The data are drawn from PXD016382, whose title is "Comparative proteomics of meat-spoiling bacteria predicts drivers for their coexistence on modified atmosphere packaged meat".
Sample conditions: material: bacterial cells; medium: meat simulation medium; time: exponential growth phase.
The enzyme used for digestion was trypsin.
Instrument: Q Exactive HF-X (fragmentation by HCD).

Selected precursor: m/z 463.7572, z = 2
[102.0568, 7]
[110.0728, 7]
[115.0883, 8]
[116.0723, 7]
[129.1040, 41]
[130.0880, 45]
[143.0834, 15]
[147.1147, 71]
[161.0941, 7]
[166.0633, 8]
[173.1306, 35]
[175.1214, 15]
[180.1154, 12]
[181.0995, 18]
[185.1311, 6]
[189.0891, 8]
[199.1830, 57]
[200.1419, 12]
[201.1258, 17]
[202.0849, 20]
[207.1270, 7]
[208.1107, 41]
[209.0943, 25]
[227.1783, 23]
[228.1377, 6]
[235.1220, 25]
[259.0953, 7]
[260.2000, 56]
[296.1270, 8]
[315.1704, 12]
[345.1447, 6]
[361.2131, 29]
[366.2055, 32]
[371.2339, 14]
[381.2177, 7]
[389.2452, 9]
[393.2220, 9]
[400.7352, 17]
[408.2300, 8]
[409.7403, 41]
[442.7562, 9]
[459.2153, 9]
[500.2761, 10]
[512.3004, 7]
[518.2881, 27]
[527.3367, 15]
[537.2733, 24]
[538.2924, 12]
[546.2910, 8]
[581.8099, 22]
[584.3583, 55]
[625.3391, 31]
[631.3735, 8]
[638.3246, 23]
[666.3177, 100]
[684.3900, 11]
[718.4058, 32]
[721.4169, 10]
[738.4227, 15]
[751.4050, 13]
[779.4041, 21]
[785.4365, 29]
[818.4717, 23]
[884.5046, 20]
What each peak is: 161.0941 a2; 175.1214 y1; 189.0891 b2; 625.3391 y5; 738.4227 y6
Likeliest peptide: STISSIYR
Estimated probability: 90%
Next best: none in contention
Modifications: none
Formula: C40H67N11O14
Theoretical neutral mass: 925.4869 Da
Precursor mass error: +14.0 ppm
Cleavages seen: 3 of 7
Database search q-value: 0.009
Observed mass: 925.500 Da